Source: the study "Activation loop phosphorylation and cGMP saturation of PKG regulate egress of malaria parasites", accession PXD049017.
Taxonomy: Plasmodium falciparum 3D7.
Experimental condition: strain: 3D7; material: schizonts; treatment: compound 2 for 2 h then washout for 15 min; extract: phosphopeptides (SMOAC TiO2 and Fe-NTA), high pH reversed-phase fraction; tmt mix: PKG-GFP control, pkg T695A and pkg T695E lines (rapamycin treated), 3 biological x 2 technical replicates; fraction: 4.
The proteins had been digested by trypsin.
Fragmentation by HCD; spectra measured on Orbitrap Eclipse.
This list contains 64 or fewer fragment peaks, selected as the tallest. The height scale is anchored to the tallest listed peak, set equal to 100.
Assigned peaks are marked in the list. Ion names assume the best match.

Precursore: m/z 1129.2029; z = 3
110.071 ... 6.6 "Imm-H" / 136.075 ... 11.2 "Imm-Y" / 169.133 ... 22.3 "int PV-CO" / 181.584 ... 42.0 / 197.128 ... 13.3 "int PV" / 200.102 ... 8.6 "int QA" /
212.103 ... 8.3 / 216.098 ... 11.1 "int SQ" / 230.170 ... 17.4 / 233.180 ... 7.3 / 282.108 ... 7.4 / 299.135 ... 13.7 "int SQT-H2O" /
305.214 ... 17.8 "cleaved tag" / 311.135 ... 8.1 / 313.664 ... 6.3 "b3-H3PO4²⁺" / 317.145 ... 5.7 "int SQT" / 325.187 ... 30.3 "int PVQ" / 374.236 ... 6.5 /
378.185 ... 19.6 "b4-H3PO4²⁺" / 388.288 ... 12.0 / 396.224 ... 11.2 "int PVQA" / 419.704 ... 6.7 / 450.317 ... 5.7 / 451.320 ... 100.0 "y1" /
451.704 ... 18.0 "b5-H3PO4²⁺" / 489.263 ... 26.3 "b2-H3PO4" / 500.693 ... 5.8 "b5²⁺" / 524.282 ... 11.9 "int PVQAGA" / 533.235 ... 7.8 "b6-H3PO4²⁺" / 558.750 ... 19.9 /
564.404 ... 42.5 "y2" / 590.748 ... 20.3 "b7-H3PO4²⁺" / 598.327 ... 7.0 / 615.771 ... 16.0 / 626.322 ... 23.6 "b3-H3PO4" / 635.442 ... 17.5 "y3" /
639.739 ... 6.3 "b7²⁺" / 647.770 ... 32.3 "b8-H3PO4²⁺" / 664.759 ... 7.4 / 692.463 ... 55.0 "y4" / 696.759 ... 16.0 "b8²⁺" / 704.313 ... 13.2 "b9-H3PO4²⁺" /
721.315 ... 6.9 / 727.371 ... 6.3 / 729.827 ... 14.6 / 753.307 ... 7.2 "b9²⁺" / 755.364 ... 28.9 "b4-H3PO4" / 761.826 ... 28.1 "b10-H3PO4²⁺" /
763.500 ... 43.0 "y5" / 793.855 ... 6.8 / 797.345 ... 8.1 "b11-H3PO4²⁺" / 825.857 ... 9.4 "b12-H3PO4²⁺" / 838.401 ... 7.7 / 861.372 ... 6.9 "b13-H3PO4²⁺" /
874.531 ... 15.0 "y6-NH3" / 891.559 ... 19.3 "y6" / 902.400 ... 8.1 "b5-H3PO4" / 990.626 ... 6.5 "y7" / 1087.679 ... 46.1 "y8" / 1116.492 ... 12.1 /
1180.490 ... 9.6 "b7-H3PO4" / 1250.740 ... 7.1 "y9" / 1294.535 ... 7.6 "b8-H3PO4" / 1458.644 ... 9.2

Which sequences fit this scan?
[+304.2071]-S[+79.9663]DHEM[+15.9949]YDNIDAGASQTYPVQAGAIK[+304.2071]
Probability correct: 99%

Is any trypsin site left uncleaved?
The peptide contains none.

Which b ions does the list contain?
b5, b7, b8 and b9.

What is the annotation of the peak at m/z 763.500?
Peak at m/z 763.500, assigned y5: the last 5 residues (AGAIK), charge 1+.

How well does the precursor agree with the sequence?
Against the calculated m/z of 1129.2016, the error is +1.1 ppm.